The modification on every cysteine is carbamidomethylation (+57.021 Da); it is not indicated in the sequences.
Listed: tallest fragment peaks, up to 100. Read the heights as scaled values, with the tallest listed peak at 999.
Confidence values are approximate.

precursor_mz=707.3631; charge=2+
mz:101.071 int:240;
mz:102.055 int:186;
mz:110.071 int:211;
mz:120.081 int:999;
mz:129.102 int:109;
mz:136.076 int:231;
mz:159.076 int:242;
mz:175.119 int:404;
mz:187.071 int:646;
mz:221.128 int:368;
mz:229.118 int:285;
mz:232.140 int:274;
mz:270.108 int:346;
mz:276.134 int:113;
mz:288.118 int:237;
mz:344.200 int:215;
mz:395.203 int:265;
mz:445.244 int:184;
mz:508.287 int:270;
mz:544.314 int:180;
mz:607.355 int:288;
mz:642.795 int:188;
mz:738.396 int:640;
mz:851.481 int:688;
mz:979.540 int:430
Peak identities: y1 (175.12), y2 (232.14), y3 (395.20), y4 (508.29), y5 (607.36), y6 (738.40), y7 (851.48), y8 (979.54), b2 (187.07), b3 (288.12), b3-H2O (270.11), a2 (159.08), internal-FQ (276.13), internal-LMV (344.20), immonium Q (101.07), immonium E (102.06), immonium F (120.08), immonium Y (136.08)
Rank 1: GETFQLMVLYGR
Match confidence: firm
PTMs: none; Calculated monoisotopic mass: 1412.7122 Da; Neutral mass: 1412.712 Da; Termini: one end was not made by the enzyme; Order not fixed by the main ion series: G1-E2

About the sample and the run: Organism(s): Rattus norvegicus. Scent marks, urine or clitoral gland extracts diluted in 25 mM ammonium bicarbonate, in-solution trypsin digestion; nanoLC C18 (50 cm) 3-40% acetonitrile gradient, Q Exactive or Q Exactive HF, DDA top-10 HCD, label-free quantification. Proteolysis: trypsin.